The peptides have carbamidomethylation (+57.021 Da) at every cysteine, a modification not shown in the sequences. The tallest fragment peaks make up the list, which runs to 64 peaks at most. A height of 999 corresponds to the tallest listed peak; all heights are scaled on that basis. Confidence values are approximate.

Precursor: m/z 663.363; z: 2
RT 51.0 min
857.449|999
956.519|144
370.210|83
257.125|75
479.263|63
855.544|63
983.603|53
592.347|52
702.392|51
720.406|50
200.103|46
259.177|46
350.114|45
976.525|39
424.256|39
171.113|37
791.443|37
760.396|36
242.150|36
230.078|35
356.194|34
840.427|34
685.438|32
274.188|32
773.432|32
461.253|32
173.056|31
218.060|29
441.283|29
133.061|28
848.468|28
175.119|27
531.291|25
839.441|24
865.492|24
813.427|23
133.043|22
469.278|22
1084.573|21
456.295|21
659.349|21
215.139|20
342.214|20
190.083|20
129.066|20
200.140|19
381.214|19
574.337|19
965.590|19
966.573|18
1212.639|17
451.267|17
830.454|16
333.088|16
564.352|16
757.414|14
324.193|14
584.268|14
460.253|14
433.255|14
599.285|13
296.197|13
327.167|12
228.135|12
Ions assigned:
  175.12 y1 +R
  274.19 y2 +V
  460.25 y4 +GE
  531.29 y5 +A
  659.35 y6 +Q
  760.40 y7 +T
  857.45 y8 +P
  956.52 y9 +V
  1084.57 y10 +Q
  1212.64 y12 +GA
  171.11 b2 +LG
  242.15 b3 +A
  370.21 b4 +Q
  469.28 b5 +V
  839.44 y8-H2O
  840.43 y8-NH3
  451.27 b5-H2O
  848.47 b9-H2O
  342.21 a4
  441.28 a5
  129.07 int GA
  200.10 int AQ
  200.14 int QV-CO
  228.14 int QV
  257.13 int GAQ
  327.17 int PTQ
  356.19 int GAQV
  584.27 int PTQAGE
Top candidate: LGAQVPTQAGEVR (prob. 99%)
Modified residues: none
Chemical formula: C56H96N18O19
Theoretical neutral mass: 1324.7099 Da
Bond coverage: 11 of 12
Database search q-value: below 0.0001
Protein match: Uncharacterized protein (g.12131, A0A1B6GCY9)
Order not fixed by the main ion series: G10-E11

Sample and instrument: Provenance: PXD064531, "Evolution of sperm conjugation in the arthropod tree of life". Conditions of this sample: organism: Cuerna striata; material: spermatostyles (pooled from several males); extract: SDS-PAGE gel slice, in-gel tryptic digest; fraction: gel slice 2. Proteolysis was carried out with trypsin. Mass spectrometer: Orbitrap Fusion Lumos.